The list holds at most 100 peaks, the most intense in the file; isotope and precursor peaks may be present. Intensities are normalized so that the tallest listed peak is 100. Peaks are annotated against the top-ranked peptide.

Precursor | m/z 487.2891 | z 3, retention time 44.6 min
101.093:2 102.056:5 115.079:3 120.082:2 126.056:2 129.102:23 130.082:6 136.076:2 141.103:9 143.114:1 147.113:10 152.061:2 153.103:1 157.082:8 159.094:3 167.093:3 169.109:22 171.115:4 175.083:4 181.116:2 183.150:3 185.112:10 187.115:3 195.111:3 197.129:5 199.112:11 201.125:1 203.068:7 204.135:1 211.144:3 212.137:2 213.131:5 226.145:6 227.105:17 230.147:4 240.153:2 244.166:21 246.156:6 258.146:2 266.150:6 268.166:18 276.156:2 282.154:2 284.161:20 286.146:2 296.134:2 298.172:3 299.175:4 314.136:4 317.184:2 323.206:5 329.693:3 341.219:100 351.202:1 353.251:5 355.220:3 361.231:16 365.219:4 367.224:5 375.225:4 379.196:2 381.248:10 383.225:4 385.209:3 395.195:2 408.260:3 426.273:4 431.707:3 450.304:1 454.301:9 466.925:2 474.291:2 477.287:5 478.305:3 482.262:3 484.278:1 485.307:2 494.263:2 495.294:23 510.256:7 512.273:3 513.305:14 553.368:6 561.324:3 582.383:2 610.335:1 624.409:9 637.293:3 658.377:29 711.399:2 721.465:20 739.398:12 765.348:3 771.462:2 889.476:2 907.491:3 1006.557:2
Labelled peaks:
y1 +K 147.113
y2 +P 244.166
y3 +P 341.219
y3^2+ 171.115
y4 +I 454.301
y5 +V 553.368
y6 +A 624.409
y7 +P 721.465
y7^2+ 361.231
b2 +KT 230.147
b4 +PV 426.273
b5 +S 513.305
b7 +PE 739.398
b9 +PA 907.491
b10 +V 1006.557
y1-H2O 129.102
y3-H2O 323.206
b2-H2O 212.137
b4-H2O 408.260
b5-H2O 495.294
b9-H2O 889.476
a5 485.307
IP-CO internal 183.150
PV internal 197.129
IP internal 211.144
PE internal 227.105
PVS-H2O internal 266.150
PAV internal 268.166
PVS internal 284.161
SPE internal 314.136
PAVI internal 381.248
TPVS internal 385.209
PEPA internal 395.195
PAVIP internal 478.305
PEPAV internal 494.263
PVSPE internal 510.256
imm(E) 102.056
Candidates:
* KTPVSPEPAVIPPK: high
PTMs: none
Molecular formula: C68H114N16O19
Explained intensity: 62%
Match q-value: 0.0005
Measured neutral mass: 1458.845 Da

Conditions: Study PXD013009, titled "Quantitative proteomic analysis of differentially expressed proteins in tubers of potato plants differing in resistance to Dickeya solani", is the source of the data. Organism(s): Solanum tuberosum. The proteins were cleaved with trypsin. Which instrument? Q Exactive.